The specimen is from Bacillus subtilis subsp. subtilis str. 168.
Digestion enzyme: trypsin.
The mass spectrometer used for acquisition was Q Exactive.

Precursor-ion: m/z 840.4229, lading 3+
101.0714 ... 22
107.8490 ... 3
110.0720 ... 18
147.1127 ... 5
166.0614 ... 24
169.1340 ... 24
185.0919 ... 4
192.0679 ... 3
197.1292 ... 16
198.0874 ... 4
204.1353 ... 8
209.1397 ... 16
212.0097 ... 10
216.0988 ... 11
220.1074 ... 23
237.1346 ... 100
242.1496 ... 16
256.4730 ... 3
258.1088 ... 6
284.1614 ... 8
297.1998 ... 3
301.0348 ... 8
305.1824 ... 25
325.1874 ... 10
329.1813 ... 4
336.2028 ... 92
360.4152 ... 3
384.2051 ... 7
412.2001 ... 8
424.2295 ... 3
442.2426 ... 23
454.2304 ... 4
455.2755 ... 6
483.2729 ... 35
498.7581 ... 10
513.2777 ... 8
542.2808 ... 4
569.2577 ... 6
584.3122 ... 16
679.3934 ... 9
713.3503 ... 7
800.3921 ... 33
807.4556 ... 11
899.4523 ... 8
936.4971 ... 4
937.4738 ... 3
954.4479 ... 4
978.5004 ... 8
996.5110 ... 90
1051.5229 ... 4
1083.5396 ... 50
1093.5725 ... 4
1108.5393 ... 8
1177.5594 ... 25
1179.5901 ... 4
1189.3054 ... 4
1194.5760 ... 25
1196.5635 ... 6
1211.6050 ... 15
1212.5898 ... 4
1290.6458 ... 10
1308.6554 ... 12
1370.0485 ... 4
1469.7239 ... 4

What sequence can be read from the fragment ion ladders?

For the precursor at m/z 840.4229 in charge state 3+, the neutral mass is 2518.247 Da.

From a start of water plus a proton (19.018), the y ions read from the C-terminal end:
y1 147.1127: +128.0949 = K
y2 204.1353: +57.0226 = G
y3 305.1824: +101.0471 = T
y4 442.2426: +137.0602 = H
y5 513.2777: +71.0351 = A
y6 584.3122: +71.0345 = A
y7 713.3503: +129.0381 = E
y8 800.3921: +87.0418 = S
y9 899.4523: +99.0602 = V
y10 996.5110: +97.0587 = P
y11 1083.5396: +87.0286 = S
y12 1211.6050: +128.0654 = Q
Step from the final y ion to the whole peptide (MH+): 1307.65 = a gap (residues unknown)

With a proton (1.007) as the starting point, the b ladder from the N-terminus reads:
b2 237.1346: +236.1273 = a gap that may be H + V (this step gives no order)
b3 336.2028: +99.0682 = V
b4 483.2729: +147.0701 = F
b6 679.3934: +196.1205 = a gap that may be P + V (this step gives no order)
b7 807.4556: +128.0622 = Q
b8 936.4971: +129.0415 = E
b9 1051.5229: +115.0258 = D
b10 1108.5393: +57.0164 = G
b12 1308.6554: +200.1161 = a gap that may be L/I + S, or T + V (this step gives no order)

Reading, N- to C-terminus: (236.1273 Da)VF(196.1205 Da)QEDG(200.1161 Da)QSPVSEAAHTGK (unresolved stretches are given as masses).

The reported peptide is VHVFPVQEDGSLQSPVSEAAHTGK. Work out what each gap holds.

VH accounts for the 236.1273 gap (calc. 236.127).
PV accounts for the 196.1205 gap (calc. 196.121).
SL accounts for the 200.1161 gap (calc. 200.116).
Whole peptide: calculated 2518.245 Da, measured 2518.247.

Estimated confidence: almost certain
Fragment assignments: [(101.07, "immonium Q"), (110.07, "immonium H"), (147.11, "y1"), (169.13, "internal PV-CO"), (185.09, "internal SP"), (197.13, "internal PV"), (198.09, "internal QS-H2O"), (204.14, "y2"), (209.14, "a2"), (216.10, "internal QS"), (237.13, "b2"), (242.15, "internal LQ"), (258.11, "internal QE"), (284.16, "internal SPV"), (305.18, "y3"), (325.19, "internal PVQ"), (329.18, "internal SLQ"), (336.20, "b3"), (384.21, "internal HVF"), (424.23, "y4-H2O"), (442.24, "y4"), (454.23, "internal PVQE"), (455.28, "a4"), (483.27, "b4"), (498.76, "y10²⁺"), (513.28, "y5"), (542.28, "y11²⁺"), (569.26, "internal PVQED"), (584.31, "y6"), (679.39, "b6"), (713.35, "y7"), (800.39, "y8"), (807.46, "b7"), (899.45, "y9"), (936.50, "b8"), (978.50, "y10-H2O"), (996.51, "y10"), (1051.52, "b9"), (1083.54, "y11"), (1108.54, "b10"), (1177.56, "b11-H2O"), (1194.58, "y12-NH3"), (1211.61, "y12"), (1290.65, "b12-H2O"), (1308.66, "b12")]